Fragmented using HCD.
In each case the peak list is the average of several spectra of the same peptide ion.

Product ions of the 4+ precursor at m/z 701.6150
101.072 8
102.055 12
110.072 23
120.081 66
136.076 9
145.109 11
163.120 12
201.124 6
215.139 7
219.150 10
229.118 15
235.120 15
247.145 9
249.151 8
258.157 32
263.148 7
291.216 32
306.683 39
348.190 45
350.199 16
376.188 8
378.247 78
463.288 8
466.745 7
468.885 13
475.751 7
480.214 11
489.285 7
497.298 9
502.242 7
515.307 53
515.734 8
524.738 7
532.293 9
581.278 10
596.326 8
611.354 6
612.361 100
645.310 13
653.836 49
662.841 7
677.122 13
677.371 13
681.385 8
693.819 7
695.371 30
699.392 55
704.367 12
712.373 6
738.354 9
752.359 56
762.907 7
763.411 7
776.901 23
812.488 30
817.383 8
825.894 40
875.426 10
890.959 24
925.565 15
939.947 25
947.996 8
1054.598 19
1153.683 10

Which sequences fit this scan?
#1 [+144.1021]-STRHS[+79.9663]PSALQDVFVELLSPHSK[+144.1021], probability 0.95

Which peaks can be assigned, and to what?
101.072	Q immonium
102.055	E immonium
110.072	H immonium
120.081	F immonium
145.109	whole tag
201.124	LS internal
219.150	VF-CO internal
229.118	VE internal
235.120	PH internal
247.145	VF internal
249.151	y3-H2O++
258.157	y3++
291.216	y1
306.683	y4++
348.190	b5-H3PO4++
350.199	y5++
376.188	FVE internal
378.247	y2
463.288	y7++
468.885	b11+++
475.751	b8-H3PO4++
480.214	b7-H2O++
489.285	b3
497.298	y3-H2O
515.307	y3
515.734	b8-H2O++
524.738	b8++
532.293	b9-H3PO4++
581.278	b9++
596.326	b10-H3PO4++
612.361	y4
645.310	b10++
653.836	b11-H3PO4++
677.122	parent-H3PO4++++
677.371	parent-H3PO4++++ 13C
681.385	y5-H2O
693.819	b11-H2O++
695.371	b5-H3PO4
699.392	y5
752.359	b12++
776.901	b13-H3PO4++
817.383	b13-NH3++
825.894	b13++
875.426	b14++
890.959	b15-H3PO4++
925.565	y7
939.947	b15++
1054.598	y8
1153.683	y9

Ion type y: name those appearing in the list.
y1, y2, y3, y4, y5, y7, y8 and y9.

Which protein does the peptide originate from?
Bromodomain adjacent to zinc finger domain protein 1A (Baz1a, O88379), residues 1335 to 1356.

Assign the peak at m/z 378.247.
m/z 378.247 is identified as y2, representing the last 2 residues (SK), charge 1+.